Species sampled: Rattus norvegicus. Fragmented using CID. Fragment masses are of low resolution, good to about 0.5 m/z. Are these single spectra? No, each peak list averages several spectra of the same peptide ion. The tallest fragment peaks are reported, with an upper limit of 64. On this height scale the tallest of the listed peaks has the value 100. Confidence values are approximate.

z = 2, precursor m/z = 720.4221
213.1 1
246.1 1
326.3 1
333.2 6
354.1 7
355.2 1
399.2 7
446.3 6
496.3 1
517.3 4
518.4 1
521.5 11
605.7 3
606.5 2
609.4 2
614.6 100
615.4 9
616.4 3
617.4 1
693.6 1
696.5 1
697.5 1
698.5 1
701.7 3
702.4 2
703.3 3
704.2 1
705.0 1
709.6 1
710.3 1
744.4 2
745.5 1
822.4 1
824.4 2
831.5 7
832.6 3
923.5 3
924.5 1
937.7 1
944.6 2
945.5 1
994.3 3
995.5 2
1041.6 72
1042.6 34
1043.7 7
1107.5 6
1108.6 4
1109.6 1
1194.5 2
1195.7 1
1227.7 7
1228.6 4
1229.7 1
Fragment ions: 246.1 [y2] | 333.2 [y3] | 399.2 [b3] | 446.3 [y4] | 517.3 [y5] | 518.4 [y5 M+1] | 521.5 [y10 2+] | 614.6 [y11 2+] | 744.4 [y7] | 745.5 [y7 M+1] | 831.5 [y8] | 832.6 [y8 M+1] | 923.5 [b8] | 924.5 [b8 M+1] | 944.6 [y9] | 945.5 [y9 M+1] | 1041.6 [y10] | 1042.6 [y10 M+1] | 1107.5 [b10] | 1108.6 [b10 M+1] | 1227.7 [y11] | 1228.6 [y11 M+1]
Putative peptide: VIWPISQVALSAR
Conf.: 99%
Competing matches: none close
PTMs: none
Calculated monoisotopic mass: 1438.8296 Da
Backbone bonds with an ion: 9 of 12